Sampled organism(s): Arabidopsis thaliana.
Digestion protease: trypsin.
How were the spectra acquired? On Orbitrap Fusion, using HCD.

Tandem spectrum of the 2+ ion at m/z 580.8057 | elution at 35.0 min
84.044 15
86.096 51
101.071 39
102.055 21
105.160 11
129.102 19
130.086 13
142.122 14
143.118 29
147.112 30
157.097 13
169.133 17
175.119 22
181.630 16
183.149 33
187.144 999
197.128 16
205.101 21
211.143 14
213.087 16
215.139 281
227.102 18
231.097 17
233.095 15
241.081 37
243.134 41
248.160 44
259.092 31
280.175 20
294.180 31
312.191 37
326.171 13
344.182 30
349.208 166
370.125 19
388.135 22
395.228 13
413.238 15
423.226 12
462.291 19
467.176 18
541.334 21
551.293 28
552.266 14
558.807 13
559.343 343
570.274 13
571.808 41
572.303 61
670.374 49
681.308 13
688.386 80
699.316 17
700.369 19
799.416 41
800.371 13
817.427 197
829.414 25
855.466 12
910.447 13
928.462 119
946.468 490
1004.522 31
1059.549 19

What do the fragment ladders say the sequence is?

Given a precursor m/z of 580.8057 and a charge of 2+, the neutral mass equals 1159.597 Da.

Reading from the C-terminal end, the y series starts at water plus a proton (19.018):
y1 147.112: +128.094 = K
y2 248.160: +101.048 = T
y3 349.208: +101.048 = T
y4 462.291: +113.083 = L/I
y5 559.343: +97.052 = P
y6 688.386: +129.043 = E
y7 817.427: +129.041 = E
y8 946.468: +129.041 = E
y9 1059.549: +113.081 = L/I
The gap from the last y ion to the whole peptide (MH+) is 101.06, which corresponds to T

With a proton (1.007) as the starting point, the b ladder from the N-terminus reads:
b2 215.139: +214.132 = a gap that could be L/I + T
b3 344.182: +129.043 = E
b ion 699.316: +355.134 = an open gap

The peptide comes out as TLEEEPITTK, calculated mass 1159.597 Da. Note that the steps do not separate L from I.

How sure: high
Peak annotations:
ion	m/z
imm(E-H2O)	84.04
imm(L/I)	86.10
imm(E)	102.06
y1-H2O	129.10
y1-NH3	130.09
y1	147.11
int(PI-CO)	183.15
a2	187.14
b2-H2O	197.13
int(PI)	211.14
b2	215.14
int(EP)	227.10
int(EE-CO)	231.10
int(EE-H2O)	241.08
int(LE)	243.13
y2	248.16
int(EE)	259.09
y5++	280.18
int(PIT-H2O)	294.18
int(PIT)	312.19
b3-H2O	326.17
b3	344.18
y3	349.21
int(EEE-H2O)	370.13
int(EEE)	388.14
int(PITT)	413.24
y4	462.29
y5-H2O	541.33
y5	559.34
y6-H2O	670.37
b6-H2O	681.31
y6	688.39
b6	699.32
y7-H2O	799.42
y7	817.43
y8-H2O	928.46
y8	946.47
y9	1059.55